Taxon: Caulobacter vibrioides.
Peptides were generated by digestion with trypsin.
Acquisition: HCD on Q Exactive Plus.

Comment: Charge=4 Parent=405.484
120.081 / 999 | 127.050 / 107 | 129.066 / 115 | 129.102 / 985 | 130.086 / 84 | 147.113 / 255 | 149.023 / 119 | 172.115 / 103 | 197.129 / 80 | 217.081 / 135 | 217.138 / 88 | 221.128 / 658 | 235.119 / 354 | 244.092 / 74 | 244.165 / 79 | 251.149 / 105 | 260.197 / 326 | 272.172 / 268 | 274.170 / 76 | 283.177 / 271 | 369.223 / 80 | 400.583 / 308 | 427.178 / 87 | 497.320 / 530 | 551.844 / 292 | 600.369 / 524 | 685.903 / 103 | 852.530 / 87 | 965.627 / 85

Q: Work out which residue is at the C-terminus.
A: Lysine (K).

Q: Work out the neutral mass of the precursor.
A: That works out to 1617.907 Da: (m/z − 1.00728) × 4.

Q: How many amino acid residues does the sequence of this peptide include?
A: A total of 14 residues.

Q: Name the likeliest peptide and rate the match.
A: TFGNPHIQVKPRPK
Reliability: firm

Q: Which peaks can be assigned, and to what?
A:
| m/z | ion |
|---|---|
| 120.08 | Imm-F |
| 129.10 | y1-H2O |
| 221.13 | a2 |
| 497.32 | y4 |
| 600.37 | y10²⁺ |
| 235.12 | internal PH |
| 400.58 | y10³⁺ |
| 551.84 | y9²⁺ |
| 147.11 | y1 |
| 251.15 | internal HI |
| 685.90 | y12²⁺ |
| 852.53 | y7 |
| 965.63 | y8 |
| 130.09 | y1-NH3 |
| 244.17 | y2 |

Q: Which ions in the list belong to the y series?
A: y1, y2, y4, y7, y8, y9, y10 and y12.

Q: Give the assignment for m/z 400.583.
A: mz=400.583; ion=y10³⁺; description=the last 10 residues (PHIQVKPRPK), charge 3+

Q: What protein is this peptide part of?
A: DUF3126 domain-containing protein (CCNA_02732, A0A0H3C9V5), residues 16 to 29.

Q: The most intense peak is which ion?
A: Peak at m/z 120.081, assigned Imm-F: the immonium ion of phenylalanine.